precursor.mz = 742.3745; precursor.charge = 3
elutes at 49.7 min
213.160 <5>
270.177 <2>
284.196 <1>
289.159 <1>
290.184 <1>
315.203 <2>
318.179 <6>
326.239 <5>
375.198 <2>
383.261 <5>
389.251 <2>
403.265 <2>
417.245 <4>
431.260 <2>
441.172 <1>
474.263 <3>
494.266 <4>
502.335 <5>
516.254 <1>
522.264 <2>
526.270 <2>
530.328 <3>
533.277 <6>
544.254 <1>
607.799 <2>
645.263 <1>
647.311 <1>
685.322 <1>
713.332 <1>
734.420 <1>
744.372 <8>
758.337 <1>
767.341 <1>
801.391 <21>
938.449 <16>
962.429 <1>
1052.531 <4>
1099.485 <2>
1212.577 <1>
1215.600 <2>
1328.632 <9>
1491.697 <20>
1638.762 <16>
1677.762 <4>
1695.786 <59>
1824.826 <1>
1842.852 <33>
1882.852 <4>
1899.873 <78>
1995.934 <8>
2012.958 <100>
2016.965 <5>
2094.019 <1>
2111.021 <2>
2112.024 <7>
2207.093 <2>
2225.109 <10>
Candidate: IVLGFGFYNYLHGPNPFNR
Match probability: 99%
Modified residues: none
Calculated mass: 2224.1218 Da
Precursor error: -9.0 ppm
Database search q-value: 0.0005
Measured neutral mass: 2224.102 Da
Stretches of unproven order: P14-N15, P16-F17, N18-R19
Interpreted peaks:
b2	213.160
internal VLG	270.177
y2	289.159
internal LGF	318.179
b3	326.239
internal LGFG	375.198
b4	383.261
internal VLGF	417.245
internal YNY	441.172
a5	502.335
y4-NH3	516.254
y9++	526.270
b5	530.328
y4	533.277
y10++	607.799
b7	734.420
y6	744.372
y7	801.391
y8	938.449
y11	1328.632
y12	1491.697
y13	1638.762
y14	1695.786
y15	1842.852
y16-NH3	1882.852
y16	1899.873
y17-NH3	1995.934
y17	2012.958
y18	2112.024
p	2225.109

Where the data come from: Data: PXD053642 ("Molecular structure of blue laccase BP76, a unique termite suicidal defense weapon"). The sample analysed here came from Neocapritermes taracua. The study determines the structure of the native blue laccase BP76 that termite workers store externally for suicidal colony defence. A single LC-MS/MS run of digested purified protein was used to characterise the modification product of a K189–C292 crosslink and to confirm suspected sequence mutations. The sample: material: purified blue laccase BP76 protein; extract: LysC and trypsin digest. Peptides were generated by digestion with trypsin. Mass spectrometer: timsTOF SCP.